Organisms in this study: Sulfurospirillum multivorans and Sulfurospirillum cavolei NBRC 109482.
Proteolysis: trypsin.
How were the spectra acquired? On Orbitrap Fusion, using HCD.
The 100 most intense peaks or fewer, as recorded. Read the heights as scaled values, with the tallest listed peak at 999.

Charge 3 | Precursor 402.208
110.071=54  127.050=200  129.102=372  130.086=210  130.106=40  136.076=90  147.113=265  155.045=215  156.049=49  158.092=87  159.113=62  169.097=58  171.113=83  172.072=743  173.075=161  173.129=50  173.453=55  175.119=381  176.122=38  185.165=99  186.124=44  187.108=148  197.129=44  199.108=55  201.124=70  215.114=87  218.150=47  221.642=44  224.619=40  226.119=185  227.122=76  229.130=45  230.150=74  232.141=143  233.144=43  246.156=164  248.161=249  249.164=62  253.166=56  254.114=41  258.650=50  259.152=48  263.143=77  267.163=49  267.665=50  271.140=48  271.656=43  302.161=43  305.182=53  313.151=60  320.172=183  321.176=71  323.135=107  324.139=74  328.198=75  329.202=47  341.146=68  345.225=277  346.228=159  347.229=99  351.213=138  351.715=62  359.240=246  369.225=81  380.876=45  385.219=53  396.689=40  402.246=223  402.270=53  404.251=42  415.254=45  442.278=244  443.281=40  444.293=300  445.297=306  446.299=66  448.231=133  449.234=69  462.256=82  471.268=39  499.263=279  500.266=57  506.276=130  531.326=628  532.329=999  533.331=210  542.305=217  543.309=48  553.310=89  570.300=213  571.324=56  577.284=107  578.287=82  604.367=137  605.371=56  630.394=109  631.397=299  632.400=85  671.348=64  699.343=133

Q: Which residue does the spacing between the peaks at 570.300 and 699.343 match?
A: The gap equals 129.043 and corresponds to glutamate (E), which has a residue mass of 129.043.

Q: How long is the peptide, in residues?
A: Number of residues: 10.

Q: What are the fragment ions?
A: 175.119 is y_1+; 246.156 is y_2+; 359.240 is y_3+; 506.276 is y_4+; 385.219 is b_3+; 499.263 is b_4+; 570.300 is b_5+; 699.343 is b_6+; 158.092 is y_1-NH3+; 229.130 is y_2-NH3+; 442.278 is y_4-CH4SO+; 571.324 is y_5-CH4SO+; 253.166 is b_2-NH3+; 471.268 is a_4+; 542.305 is a_5+; 671.348 is a_6+; 380.876 is prec-CH4SO+++; 176.122 is y_1+ 13C; 443.281 is y_4-CH4SO+ 13C; 500.266 is b_4+ 13C; 543.309 is a_5+ 13C

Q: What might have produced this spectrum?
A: IRDNAEM[Oxidation]LAR - very high

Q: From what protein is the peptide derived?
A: Lactaldehyde dehydrogenase (aldA, A0AA86ALK8, Sulfurospirillum multivorans), residues 89 to 98.

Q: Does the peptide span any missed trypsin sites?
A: 1; cleavage was missed after R2.

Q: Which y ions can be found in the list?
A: y1, y2, y3 and y4.